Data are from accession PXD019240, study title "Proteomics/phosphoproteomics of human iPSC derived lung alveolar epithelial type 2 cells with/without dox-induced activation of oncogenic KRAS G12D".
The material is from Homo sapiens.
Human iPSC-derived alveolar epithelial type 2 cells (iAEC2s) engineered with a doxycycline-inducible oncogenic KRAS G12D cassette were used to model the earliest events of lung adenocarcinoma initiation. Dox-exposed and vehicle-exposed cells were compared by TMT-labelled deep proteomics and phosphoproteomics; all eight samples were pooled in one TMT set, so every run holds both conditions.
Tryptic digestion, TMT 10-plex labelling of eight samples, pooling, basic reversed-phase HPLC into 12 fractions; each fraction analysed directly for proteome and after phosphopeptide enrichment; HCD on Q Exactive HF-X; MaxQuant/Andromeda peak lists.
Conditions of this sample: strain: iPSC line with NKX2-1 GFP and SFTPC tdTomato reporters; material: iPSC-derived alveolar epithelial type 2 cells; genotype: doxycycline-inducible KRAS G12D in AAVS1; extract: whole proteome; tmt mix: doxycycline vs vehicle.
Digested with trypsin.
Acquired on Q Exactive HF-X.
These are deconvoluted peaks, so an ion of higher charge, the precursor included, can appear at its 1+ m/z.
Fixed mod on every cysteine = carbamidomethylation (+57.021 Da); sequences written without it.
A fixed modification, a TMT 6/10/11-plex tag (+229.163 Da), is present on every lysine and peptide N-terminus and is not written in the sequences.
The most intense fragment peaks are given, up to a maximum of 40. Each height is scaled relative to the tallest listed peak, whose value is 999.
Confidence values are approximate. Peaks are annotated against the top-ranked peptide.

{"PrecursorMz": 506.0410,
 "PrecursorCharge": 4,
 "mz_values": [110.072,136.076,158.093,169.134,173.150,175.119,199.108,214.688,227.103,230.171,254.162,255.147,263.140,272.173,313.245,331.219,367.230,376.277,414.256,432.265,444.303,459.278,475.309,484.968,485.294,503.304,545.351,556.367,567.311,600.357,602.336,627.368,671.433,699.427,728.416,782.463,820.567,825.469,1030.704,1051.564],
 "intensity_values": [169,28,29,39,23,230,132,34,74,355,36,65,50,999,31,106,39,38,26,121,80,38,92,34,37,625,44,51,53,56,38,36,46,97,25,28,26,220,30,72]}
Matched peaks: 175.12 is y1 | 272.17 is y2 | 331.22 is b1 | 432.27 is b2 | 503.30 is b3 | 600.36 is b4 | 699.43 is b5 | 158.09 is y1-NH3 | 254.16 is y2-H2O | 255.15 is y2-NH3 | 414.26 is b2-H2O | 485.29 is b3-H2O | 475.31 is a3 | 671.43 is a5 | 199.11 is int. PT | 227.10 is int. PE | 556.37 is int. PTK | 627.37 is int. KPGD | 782.46 is int. PEPTK | 825.47 is int. PTKPGD | 230.17 is whole tag
Peptide: TTAPVPEPTKPGDPR
ID confidence: 99%
PTMs: only the fixed ones
Chemical formula: C84[13C]8H151N21[15N]2O27
Theoretical neutral mass: 2020.1359 Da
Explained intensity: 80%
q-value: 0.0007
Source protein: Zinc finger CCCH domain-containing protein 18 (ZC3H18, Q86VM9)
Precursor neutral mass: 2020.135 Da